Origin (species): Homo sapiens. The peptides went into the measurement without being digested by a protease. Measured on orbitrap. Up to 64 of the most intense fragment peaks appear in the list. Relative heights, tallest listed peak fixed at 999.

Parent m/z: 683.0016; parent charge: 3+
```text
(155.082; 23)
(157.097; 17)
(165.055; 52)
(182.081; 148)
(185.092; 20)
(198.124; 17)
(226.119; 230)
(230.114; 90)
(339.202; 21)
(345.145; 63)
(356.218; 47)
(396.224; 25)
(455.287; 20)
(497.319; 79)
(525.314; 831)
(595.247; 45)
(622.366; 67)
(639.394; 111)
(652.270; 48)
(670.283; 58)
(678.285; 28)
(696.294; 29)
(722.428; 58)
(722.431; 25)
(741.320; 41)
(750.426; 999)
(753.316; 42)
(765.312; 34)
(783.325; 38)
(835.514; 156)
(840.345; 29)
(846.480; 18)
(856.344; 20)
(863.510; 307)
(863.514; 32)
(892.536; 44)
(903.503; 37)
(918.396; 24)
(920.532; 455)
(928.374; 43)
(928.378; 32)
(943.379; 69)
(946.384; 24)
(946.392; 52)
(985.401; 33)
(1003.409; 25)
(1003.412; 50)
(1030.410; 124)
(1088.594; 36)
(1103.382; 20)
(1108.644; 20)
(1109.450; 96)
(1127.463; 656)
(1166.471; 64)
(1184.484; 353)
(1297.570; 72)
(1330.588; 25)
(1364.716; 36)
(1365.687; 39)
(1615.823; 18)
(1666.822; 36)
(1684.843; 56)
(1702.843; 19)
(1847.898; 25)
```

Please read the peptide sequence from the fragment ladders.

The neutral mass of the precursor (m/z 683.0016, 3+) is 2045.983 Da.

Reading from the C-terminal end, the y series starts at water plus a proton (19.018):
y1 182.081: +163.063 = Y
y2 345.145: +163.064 = Y
y? 670.283: +325.138 = an unassigned stretch
y? 741.320: +71.037 = A
y? 856.344: +115.024 = D
y? 943.379: +87.035 = S
y? 1030.410: +87.031 = S
y? 1127.463: +97.053 = P
y? 1184.484: +57.021 = G
y? 1297.570: +113.086 = L/I
MH+ exceeds the last y ion by 749.42, corresponding to an unassigned stretch

b series (read from the N-terminus; start 1.007, a proton):
b? 525.314: +524.307 = an unassigned stretch
b? 622.366: +97.052 = P
b? 750.426: +128.060 = Q
b? 863.510: +113.084 = L/I
b? 920.532: +57.022 = G
b? 1615.823: +695.291 = an unassigned stretch
b? 1702.843: +87.020 = S
From the final b ion to the whole peptide (MH+ minus water): 326.14 = possibly Y + Y

From b 1615.823, y 670.283 and the neutral mass: 238.11 = a mass that would fit H + T

Sequence with mass gaps: {524.307}PQLGPSSDA{238.11}SYY. Read L as L or I.

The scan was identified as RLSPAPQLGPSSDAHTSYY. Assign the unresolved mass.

524.307: RLSPA, 524.307 by calculation
238.11: HT, 238.107 by calculation
Whole peptide: calculated 2045.981 Da, measured 2045.983.

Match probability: 99%
Fragment ions: 155.082 internal GP, 157.097 internal SP-CO, 182.081 y1, 185.092 internal SP, 198.124 internal PQ-CO, 226.119 internal PQ, 339.202 internal PQL, 345.145 y2, 396.224 internal PQLG, 497.319 a5, 525.314 b5, 595.247 internal PSSDAH, 622.366 b6, 652.270 y5-H2O, 670.283 y5, 722.431 a7, 741.320 y6, 750.426 b7, 835.514 a8, 846.480 b8-NH3, 856.344 y7, 863.510 b8, 892.536 a9, 903.503 b9-NH3, 920.532 b9, 943.379 y8, 1030.410 y9, 1109.450 y10-H2O, 1127.463 y10, 1166.471 y11-H2O, 1184.484 y11, 1297.570 y12, 1615.823 b16, 1684.843 b17-H2O, 1702.843 b17, 1847.898 b18-H2O